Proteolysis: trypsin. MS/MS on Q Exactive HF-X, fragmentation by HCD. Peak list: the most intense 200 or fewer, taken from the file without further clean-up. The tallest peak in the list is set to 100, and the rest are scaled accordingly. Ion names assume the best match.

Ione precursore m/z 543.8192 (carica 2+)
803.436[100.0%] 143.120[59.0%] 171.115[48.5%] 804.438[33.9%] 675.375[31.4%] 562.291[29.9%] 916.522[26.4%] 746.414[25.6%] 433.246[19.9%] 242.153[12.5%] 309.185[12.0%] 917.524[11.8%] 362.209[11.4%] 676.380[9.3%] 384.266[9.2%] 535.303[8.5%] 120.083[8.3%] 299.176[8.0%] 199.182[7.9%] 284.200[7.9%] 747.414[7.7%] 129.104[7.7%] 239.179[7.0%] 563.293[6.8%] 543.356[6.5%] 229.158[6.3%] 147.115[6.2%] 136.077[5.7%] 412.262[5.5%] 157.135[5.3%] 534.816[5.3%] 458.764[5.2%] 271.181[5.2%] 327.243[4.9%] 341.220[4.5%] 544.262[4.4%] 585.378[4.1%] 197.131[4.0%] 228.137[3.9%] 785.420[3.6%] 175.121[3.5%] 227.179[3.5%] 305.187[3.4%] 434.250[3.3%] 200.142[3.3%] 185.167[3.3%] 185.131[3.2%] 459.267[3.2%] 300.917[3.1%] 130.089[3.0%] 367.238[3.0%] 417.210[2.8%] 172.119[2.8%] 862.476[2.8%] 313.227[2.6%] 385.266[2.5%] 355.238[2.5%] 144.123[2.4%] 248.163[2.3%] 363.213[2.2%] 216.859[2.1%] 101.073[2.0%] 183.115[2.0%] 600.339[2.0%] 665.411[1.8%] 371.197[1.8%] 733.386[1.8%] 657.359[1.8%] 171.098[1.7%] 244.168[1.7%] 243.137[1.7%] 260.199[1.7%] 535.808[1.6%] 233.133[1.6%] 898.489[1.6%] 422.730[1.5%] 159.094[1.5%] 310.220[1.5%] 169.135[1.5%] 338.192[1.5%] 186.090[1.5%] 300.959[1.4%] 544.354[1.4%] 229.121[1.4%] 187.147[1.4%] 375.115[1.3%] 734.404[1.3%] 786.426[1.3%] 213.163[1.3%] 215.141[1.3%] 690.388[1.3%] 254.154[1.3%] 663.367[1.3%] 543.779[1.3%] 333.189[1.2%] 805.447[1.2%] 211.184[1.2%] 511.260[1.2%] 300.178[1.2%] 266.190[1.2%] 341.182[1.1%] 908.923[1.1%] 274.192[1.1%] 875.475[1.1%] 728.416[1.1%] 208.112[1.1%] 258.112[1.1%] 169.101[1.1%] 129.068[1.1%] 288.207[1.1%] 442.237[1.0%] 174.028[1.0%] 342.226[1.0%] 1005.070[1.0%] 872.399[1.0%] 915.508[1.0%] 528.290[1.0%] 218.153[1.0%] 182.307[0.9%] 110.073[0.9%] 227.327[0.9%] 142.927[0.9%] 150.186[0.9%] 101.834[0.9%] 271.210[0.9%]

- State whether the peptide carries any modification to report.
  No, there is none to report.

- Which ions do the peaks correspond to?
  147.115 -> y(1) +K, 248.163 -> y(2) +T, 305.187 -> y(3) +G, 362.209 -> y(4) +G, 433.246 -> y(5) +A, 562.291 -> y(6) +E, 675.375 -> y(7) +I, 338.192 -> y(7)++, 746.414 -> y(8) +A, 803.436 -> y(9) +G, 916.522 -> y(10) +L, 458.764 -> y(10)++, 171.115 -> b(2) +GL, 284.200 -> b(3) +L, 341.220 -> b(4) +G, 412.262 -> b(5) +A, 129.104 -> y(1)-H2O, 130.089 -> y(1)-NH3, 657.359 -> y(7)-H2O, 785.420 -> y(9)-H2O, 266.190 -> b(3)-H2O, 143.120 -> a(2), 313.227 -> a(4), 384.266 -> a(5), 534.816 -> prec-H2O++, 535.303 -> prec-NH3++, 101.073 -> int. GA-CO, 129.068 -> int. GA, 157.135 -> int. AI-CO, 185.131 -> int. AI, 186.090 -> int. AGG, 199.182 -> int. LL-CO, 215.141 -> int. IE-CO, 227.179 -> int. LL, 242.153 -> int. LGA, 243.137 -> int. IE, 258.112 -> int. EAG, 355.238 -> int. LLGA, 371.197 -> int. GAIE, 144.123 -> a(2) M+1, 172.119 -> b(2) M+1, 342.226 -> b(4) M+1, 363.213 -> y(4) M+1, 385.266 -> a(5) M+1, 434.250 -> y(5) M+1, 459.267 -> y(10)++ M+1, 535.808 -> prec-NH3++ M+1, 563.293 -> y(6) M+1, 676.380 -> y(7) M+1, 747.414 -> y(8) M+1, 786.426 -> y(9)-H2O M+1, 804.438 -> y(9) M+1, 805.447 -> y(9) M+2, 917.524 -> y(10) M+1

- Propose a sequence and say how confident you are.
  {"GLLGAIEAGGTK": 0.99}

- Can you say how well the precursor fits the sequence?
  Error in ppm: +14.5 (calculated m/z 543.8113).